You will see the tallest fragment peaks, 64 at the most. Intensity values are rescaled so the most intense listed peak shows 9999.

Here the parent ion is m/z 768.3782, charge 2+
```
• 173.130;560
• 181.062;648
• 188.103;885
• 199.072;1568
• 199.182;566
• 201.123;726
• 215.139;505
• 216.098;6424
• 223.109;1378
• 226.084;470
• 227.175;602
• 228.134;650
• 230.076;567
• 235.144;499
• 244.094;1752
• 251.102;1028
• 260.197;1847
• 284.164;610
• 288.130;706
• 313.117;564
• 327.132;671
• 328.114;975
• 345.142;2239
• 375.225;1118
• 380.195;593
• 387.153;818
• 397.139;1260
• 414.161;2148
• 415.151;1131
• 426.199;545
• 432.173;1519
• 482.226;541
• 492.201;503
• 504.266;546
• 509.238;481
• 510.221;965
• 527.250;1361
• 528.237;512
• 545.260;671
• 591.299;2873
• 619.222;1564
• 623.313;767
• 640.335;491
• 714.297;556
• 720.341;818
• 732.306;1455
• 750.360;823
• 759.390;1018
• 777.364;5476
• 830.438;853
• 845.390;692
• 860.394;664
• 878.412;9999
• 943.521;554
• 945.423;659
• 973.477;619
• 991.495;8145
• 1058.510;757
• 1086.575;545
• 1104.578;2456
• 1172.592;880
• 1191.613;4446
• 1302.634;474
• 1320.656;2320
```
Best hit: TNESLLTGESEDIK (firm, 99%)
Mods: none | Formula: C63H106N16O28 | Precursor mass error: +3.6 ppm | Share of listed intensity explained: 75% | Cleavages seen: 11 of 13 | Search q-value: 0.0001
What each peak is:
878.41	y8
991.50	y9
216.10	b2
777.36	y7
1191.61	y11
591.30	y5
1104.58	y10
1320.66	y12
345.14	b3
414.16	b4-H2O
260.20	y2
244.09	int. NE
199.07	b2-NH3
432.17	b4
527.25	b5-H2O
415.15	b4-NH3
375.23	y3
759.39	b7
328.11	b3-NH3
188.10	a2
720.34	y6
201.12	int. SL
327.13	b3-H2O
545.26	b5
860.39	y8-H2O
973.48	y9-H2O
227.18	int. LL
199.18	int. LL-CO
173.13	int. SL-CO
504.27	y4
1086.58	y10-H2O
215.14	int. LT
640.34	b6-H2O
1302.63	y12-H2O
226.08	int. NE-H2O

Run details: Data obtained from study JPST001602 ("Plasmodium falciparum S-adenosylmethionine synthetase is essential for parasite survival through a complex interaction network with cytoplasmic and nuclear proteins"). Conditions of this sample: organism: Plasmodium falciparum; strain: NF54; extract: streptavidin pull-down of biotinylated proteins; method: nanoLC-MS/MS Orbitrap Exploris 480 DDA positive mode. Proteins were cut into peptides with trypsin. Fragmentation by HCD.